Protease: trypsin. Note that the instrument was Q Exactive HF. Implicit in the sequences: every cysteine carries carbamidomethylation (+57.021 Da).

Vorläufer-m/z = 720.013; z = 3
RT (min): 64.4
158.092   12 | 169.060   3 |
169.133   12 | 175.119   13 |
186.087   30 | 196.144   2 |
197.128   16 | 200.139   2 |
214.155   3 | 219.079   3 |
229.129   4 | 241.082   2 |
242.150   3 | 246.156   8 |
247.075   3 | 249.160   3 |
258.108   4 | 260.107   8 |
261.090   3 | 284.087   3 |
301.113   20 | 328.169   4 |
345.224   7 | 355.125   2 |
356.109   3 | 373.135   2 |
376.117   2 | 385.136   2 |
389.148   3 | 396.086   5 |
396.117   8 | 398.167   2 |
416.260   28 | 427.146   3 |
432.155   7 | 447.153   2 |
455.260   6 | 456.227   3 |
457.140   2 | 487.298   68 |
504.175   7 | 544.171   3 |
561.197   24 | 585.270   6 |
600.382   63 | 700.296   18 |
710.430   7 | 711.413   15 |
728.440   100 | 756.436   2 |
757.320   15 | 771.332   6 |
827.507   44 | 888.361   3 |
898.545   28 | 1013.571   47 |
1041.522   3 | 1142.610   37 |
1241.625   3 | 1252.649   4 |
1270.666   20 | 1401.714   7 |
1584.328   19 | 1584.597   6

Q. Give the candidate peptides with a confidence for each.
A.
* NADMEPVMQEDAVQIAAVAR (confident)

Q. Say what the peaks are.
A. 158.092: a2, 169.060: b2-NH3, 169.133: int PV-CO, 175.119: y1, 186.087: b2, 197.128: int PV, 214.155: int QI-CO, 219.079: int DM-CO, 229.129: y2-NH3, 242.150: int QI, 246.156: y2, 247.075: int DM, 258.108: int QE, 260.107: int MQ, 261.090: int ME, 284.087: b3-NH3, 301.113: b3, 328.169: int PVM, 345.224: y3, 355.125: int QED-H2O, 373.135: int QED, 376.117: int DME, 389.148: int MQE, 416.260: y4, 432.155: b4, 447.153: int ADME, 456.227: int PVMQ, 487.298: y5, 504.175: int MQED, 544.171: b5-NH3, 561.197: b5, 585.270: int PVMQE, 600.382: y6, 700.296: int PVMQED, 711.413: y7-NH3, 728.440: y7, 757.320: b7, 827.507: y8, 888.361: b8, 898.545: y9, 1013.571: y10, 1142.610: y11, 1270.666: y12, 1401.714: y13

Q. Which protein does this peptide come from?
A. Dynein light chain (A0A3Q0KUT2), residues 10 to 29 (shared; other genes: 1).

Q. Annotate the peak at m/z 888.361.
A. The ion b8 gives the peak at m/z 888.361; it corresponds to the first 8 residues (NADMEPVM), charge 1+.

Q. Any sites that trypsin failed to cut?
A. Zero missed sites.